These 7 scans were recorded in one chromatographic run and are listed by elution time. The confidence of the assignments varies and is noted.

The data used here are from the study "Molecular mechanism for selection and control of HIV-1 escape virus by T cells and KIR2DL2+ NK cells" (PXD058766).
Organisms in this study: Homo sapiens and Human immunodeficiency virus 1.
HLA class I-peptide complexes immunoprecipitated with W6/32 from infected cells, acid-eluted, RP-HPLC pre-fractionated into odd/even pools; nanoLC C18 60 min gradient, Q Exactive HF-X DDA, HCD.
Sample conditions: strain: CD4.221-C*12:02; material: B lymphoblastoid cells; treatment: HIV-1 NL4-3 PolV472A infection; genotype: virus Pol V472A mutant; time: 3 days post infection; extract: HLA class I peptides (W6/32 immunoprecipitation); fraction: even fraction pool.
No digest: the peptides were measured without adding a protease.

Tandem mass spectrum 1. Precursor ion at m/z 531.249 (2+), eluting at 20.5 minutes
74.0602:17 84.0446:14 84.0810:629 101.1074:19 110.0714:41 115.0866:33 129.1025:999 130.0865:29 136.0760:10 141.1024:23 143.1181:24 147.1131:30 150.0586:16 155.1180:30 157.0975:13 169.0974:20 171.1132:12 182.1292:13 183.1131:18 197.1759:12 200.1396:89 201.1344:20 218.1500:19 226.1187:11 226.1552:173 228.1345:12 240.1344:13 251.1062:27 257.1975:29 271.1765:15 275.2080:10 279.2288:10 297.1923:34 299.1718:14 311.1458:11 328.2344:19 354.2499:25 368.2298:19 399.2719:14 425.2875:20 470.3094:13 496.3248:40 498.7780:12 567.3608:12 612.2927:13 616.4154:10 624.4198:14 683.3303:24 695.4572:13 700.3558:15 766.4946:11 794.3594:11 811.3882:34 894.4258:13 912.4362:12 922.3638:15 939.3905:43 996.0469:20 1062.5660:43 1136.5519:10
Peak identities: 74.0602 imm T | 84.0446 imm Q-NH3 | 84.0810 imm K-NH3 | 101.1074 a1 | 110.0714 imm H | 150.0586 y1 | 182.1292 b2-H2O | 183.1131 b2-NH3 | 200.1396 b2 | 251.1062 y2 | 612.2927 b5 | 683.3303 b6 | 794.3594 b7-NH3 | 811.3882 b7 | 894.4258 b8-H2O | 912.4362 b8
Match: KAM[Oxidation]HQAQTM, probability 80%; KAMHQSQTM, probability 10%
Measured neutral mass: 1060.483 Da

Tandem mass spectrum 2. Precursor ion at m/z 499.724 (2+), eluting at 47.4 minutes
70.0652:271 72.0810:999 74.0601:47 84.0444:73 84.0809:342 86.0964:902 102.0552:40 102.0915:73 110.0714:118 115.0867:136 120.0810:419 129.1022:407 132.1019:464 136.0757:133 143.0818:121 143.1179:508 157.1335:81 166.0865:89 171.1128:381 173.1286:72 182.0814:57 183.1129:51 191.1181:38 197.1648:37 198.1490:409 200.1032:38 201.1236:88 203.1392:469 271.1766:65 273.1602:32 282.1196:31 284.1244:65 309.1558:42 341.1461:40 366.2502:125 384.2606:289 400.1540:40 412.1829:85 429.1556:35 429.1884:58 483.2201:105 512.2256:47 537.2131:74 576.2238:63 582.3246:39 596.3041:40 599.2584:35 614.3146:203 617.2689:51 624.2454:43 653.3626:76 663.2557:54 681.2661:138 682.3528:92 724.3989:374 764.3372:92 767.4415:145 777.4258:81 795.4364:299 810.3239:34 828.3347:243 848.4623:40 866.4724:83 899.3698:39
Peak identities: 72.0810 imm V | 110.0714 imm H | 120.0810 imm F | 143.1179 a2 | 166.0865 y1 | 171.1128 b2 | 282.1196 int. GSH | 400.1540 y3 | 429.1556 int. GSHM[Oxidation] | 429.1884 int. FGSH | 537.2131 y4 | 617.2689 y6-CH4SO | 624.2454 y5 | 663.2557 y6-H2O | 681.2661 y6 | 764.3372 y7-CH4SO | 810.3239 y7-H2O | 828.3347 y7 | 899.3698 y8
Match: VAFGSHM[Oxidation]SF, probability 99%
Theoretical neutral mass: 997.4328 Da; Cleavages seen: 7 of 8; Measured neutral mass: 997.433 Da
Another precursor seems to contribute: AAKLPGEGAAL (2+, m/z 499.29): 132.1019 y1 | 143.0818 b2 | 203.1392 y2 | 271.1766 b3 | 384.2606 b4 | 614.3146 y7 | 724.3989 b8 | 795.4364 b9 | 866.4724 b10

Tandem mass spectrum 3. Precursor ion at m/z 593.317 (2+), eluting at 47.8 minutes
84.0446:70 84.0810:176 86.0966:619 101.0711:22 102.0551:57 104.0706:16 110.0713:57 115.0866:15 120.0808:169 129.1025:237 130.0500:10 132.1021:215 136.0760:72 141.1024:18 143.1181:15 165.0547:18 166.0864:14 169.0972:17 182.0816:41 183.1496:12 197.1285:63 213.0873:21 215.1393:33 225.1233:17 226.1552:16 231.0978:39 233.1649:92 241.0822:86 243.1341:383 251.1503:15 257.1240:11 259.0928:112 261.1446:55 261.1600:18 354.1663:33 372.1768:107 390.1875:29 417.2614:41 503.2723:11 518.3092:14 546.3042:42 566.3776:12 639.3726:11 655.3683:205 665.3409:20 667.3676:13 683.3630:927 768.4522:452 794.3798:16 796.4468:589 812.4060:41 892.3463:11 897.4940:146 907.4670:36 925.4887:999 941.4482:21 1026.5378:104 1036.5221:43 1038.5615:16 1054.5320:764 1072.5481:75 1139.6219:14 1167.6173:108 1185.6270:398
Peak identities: 84.0446 imm E-H2O | 86.0966 imm L/I | 102.0551 imm E | 110.0713 imm H | 120.0808 imm F | 132.1021 y1 | 231.0978 int. EE-CO | 233.1649 a2 | 241.0822 int. EE-H2O | 243.1341 y2-H2O | 251.1503 int. HI | 259.0928 int. EE | 261.1446 y2 | 261.1600 b2 | 372.1768 y3-H2O | 390.1875 y3 | 417.2614 b3 | 503.2723 y4 | 518.3092 a4 | 546.3042 b4 | 655.3683 a5 | 683.3630 b5 | 768.4522 a6 | 796.4468 b6 | 897.4940 a7 | 925.4887 b7 | 1026.5378 a8 | 1036.5221 b8-H2O | 1038.5615 y8 | 1054.5320 b8 | 1185.6270 p
Match: FIREHIEEL, probability 99%
Theoretical neutral mass: 1184.6190 Da; Cleavages seen: 8 of 8; Measured neutral mass: 1184.619 Da

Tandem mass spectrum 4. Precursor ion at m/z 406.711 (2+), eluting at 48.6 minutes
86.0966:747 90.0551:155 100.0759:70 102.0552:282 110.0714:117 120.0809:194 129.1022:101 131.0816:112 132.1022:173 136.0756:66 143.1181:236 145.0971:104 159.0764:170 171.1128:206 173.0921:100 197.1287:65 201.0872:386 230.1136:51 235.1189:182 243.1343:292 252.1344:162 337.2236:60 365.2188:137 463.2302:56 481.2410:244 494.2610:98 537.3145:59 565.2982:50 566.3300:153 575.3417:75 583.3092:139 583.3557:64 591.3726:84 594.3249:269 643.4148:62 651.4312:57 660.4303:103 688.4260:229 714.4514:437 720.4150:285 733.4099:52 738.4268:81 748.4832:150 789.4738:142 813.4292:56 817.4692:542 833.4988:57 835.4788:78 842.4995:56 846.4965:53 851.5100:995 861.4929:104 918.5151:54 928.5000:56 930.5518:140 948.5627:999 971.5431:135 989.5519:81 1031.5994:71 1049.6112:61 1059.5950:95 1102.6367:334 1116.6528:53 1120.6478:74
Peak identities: 86.0966 imm L/I | 90.0551 y1 | 102.0552 imm E | 131.0816 a2 | 159.0764 b2 | 201.0872 y2-H2O | 230.1136 b3 | 252.1344 int. PPG | 365.2188 int. PPGL | 463.2302 b6-H2O | 481.2410 b6 | 494.2610 int. PPGLE | 565.2982 y6-H2O | 566.3300 a7 | 583.3092 y6 | 594.3249 b7
Match: SAAPPGLEA, probability 99%
Theoretical neutral mass: 811.4076 Da; Cleavages seen: 5 of 8; Measured neutral mass: 811.407 Da

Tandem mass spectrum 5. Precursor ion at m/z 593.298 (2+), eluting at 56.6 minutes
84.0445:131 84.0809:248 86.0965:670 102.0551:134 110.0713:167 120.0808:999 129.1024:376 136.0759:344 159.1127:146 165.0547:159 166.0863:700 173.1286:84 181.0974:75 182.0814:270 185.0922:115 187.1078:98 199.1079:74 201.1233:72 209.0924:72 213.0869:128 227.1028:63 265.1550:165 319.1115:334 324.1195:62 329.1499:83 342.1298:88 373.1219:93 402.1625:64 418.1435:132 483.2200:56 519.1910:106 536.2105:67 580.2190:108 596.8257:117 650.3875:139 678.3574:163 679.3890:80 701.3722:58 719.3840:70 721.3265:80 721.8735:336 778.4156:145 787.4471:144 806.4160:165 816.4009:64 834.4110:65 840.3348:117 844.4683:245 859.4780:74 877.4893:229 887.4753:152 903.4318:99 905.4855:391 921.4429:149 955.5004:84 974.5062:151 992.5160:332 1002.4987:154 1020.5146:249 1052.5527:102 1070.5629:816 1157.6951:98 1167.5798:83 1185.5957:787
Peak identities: 84.0445 imm E-H2O | 84.0809 imm K-NH3 | 86.0965 imm L/I | 102.0551 imm E | 110.0713 imm H | 120.0808 imm F | 159.1127 int. SV-CO | 166.0863 y1 | 173.1286 int. IS-CO | 185.0922 a2 | 187.1078 int. SV | 199.1079 int. PE-CO | 201.1233 int. IS | 209.0924 int. PE-H2O | 213.0869 b2 | 227.1028 int. PE | 265.1550 y2 | 324.1195 b3-H2O | 342.1298 b3 | 536.2105 b5 | 650.3875 y6 | 721.3265 b7 | 787.4471 y7 | 806.4160 a8 | 816.4009 b8-H2O | 834.4110 b8 | 844.4683 y8 | 903.4318 b9-H2O | 921.4429 b9 | 955.5004 y9-H2O | 992.5160 a10 | 1002.4987 b10-H2O | 1020.5146 b10 | 1052.5527 y10-H2O | 1070.5629 y10 | 1185.5957 p
Match: DPEGHGKISVF, probability 99%
Theoretical neutral mass: 1184.5826 Da; Cleavages seen: 9 of 10; Measured neutral mass: 1184.581 Da

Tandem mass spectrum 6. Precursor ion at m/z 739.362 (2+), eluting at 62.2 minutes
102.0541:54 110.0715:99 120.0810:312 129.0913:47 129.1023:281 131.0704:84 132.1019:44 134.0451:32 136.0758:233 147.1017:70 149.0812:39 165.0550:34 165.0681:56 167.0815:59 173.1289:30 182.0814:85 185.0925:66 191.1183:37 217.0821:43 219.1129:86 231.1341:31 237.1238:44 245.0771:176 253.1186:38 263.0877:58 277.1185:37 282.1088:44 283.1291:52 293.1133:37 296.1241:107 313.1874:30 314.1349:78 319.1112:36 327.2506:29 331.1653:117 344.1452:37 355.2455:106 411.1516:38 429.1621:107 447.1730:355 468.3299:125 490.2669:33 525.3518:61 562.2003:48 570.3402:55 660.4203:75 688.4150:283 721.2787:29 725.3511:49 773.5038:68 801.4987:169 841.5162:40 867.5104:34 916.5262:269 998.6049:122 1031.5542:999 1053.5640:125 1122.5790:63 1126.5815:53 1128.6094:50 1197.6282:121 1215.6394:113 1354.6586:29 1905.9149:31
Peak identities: 102.0541 imm E | 134.0451 y1 | 136.0758 imm Y | 167.0815 int. PS-H2O | 185.0925 int. PS | 217.0821 int. SE | 245.0771 y2-H2O | 263.0877 y2 | 296.1241 int. PSE-H2O | 314.1349 int. PSE | 327.2506 a3 | 344.1452 int. LDD | 355.2455 b3 | 429.1621 y4-H2O | 447.1730 y4 | 468.3299 b4 | 525.3518 b5 | 562.2003 y5 | 660.4203 a6 | 688.4150 b6 | 773.5038 a7 | 801.4987 b7 | 916.5262 b8 | 1031.5542 b9 | 1128.6094 b10 | 1197.6282 b11-H2O | 1215.6394 b11
Match: RVVLGYLDDPSED, probability 99%
Theoretical neutral mass: 1476.7096 Da; Cleavages seen: 10 of 12; Measured neutral mass: 1476.709 Da

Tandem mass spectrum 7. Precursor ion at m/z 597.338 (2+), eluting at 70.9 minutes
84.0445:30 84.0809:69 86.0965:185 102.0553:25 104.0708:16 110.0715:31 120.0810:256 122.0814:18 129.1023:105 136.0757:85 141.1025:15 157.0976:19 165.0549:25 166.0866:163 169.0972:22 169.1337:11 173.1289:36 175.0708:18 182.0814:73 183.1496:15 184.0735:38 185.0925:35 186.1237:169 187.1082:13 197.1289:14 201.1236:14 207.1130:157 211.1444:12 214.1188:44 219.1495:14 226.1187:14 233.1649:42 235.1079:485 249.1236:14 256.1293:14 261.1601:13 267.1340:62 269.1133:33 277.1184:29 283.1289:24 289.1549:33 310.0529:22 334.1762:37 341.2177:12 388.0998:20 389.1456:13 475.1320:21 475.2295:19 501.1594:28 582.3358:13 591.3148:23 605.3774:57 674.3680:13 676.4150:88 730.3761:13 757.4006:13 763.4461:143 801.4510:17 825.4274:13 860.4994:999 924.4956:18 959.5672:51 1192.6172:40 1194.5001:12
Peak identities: 86.0965 imm L/I | 120.0810 imm F | 136.0757 imm Y | 157.0976 int. PS-CO | 166.0866 y1 | 169.1337 int. VP-CO | 185.0925 int. PS | 197.1289 int. VP | 207.1130 a2 | 235.1079 b2 | 256.1293 int. PSA | 261.1601 y2-H2O | 334.1762 b3 | 582.3358 int. PSAGLR | 605.3774 y5 | 676.4150 y6 | 763.4461 y7 | 860.4994 y8 | 959.5672 y9
Match: YAVPSAGLRLF, probability 99%
Theoretical neutral mass: 1192.6604 Da; Cleavages seen: 6 of 10; Measured neutral mass: 1192.661 Da